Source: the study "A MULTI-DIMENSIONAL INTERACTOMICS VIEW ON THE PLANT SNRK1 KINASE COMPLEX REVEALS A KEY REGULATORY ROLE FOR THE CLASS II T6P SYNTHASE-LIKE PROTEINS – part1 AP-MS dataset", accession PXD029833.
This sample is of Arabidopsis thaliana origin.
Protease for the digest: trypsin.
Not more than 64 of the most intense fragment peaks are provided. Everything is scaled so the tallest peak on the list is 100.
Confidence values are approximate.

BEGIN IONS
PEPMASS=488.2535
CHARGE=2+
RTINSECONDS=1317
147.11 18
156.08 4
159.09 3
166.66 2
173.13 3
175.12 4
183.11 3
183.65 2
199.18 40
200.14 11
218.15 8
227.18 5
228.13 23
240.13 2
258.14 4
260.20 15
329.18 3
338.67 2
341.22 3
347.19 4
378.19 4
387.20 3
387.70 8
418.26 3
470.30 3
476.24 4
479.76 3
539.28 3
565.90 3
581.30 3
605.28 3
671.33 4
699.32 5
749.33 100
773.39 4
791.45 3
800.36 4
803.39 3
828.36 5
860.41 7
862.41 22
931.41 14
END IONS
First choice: IIGSEEEAK - 0.50; or ILGSEEEAK - 0.50
Leucine and isoleucine cannot be told apart here.
Identified fragments under the best match: 147.11 (y1) | 218.15 (y2) | 347.19 (y3) | 476.24 (y4) | 605.28 (y5) | 749.33 (y7) | 862.41 (y8) | 227.18 (b2) | 200.14 (y2-H2O) | 329.18 (y3-H2O) | 199.18 (a2) | 240.13 (internal-IGS-H2O) | 258.14 (internal-IGS)